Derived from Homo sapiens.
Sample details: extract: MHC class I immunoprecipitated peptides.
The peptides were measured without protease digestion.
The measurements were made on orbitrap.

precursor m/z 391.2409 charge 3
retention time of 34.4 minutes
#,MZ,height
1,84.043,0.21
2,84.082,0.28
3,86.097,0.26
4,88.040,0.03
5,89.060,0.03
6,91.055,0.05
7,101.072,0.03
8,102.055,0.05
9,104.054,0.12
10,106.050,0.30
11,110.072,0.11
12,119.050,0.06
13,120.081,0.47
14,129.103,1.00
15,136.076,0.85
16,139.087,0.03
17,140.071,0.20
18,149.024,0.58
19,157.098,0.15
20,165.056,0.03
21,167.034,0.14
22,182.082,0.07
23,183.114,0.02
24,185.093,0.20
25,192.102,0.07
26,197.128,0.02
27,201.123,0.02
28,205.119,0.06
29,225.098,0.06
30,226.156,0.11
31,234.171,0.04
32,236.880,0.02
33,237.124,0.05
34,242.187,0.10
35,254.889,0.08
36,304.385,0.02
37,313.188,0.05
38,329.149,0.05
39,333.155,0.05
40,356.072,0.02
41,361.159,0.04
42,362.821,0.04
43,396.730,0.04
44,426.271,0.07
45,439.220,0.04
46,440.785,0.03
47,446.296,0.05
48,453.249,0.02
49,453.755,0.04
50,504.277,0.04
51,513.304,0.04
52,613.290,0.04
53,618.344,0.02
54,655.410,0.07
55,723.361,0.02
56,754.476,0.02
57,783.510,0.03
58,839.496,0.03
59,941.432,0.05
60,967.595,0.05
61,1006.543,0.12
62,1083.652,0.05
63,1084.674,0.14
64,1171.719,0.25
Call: SPKLKGDIKVS
Confidence: 99%
Runners-up: -
Calculated monoisotopic mass: 1170.6972 Da
Precursor error: +3.1 ppm
Explained intensity: 23%
Bonds covered: 9 of 10
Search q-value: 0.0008
Order not fixed by the main ion series: G6-D7
Interpreted peaks:
Imm-K-NH3	84.082
Imm-L/I	86.097
y1-H2O	88.040
y1	106.050
b3(2+)	157.098
b2	185.093
y2	205.119
b3	313.188
b4	426.271
y4	446.296
y6	618.344
b8	839.496
b9	967.595
y10	1084.674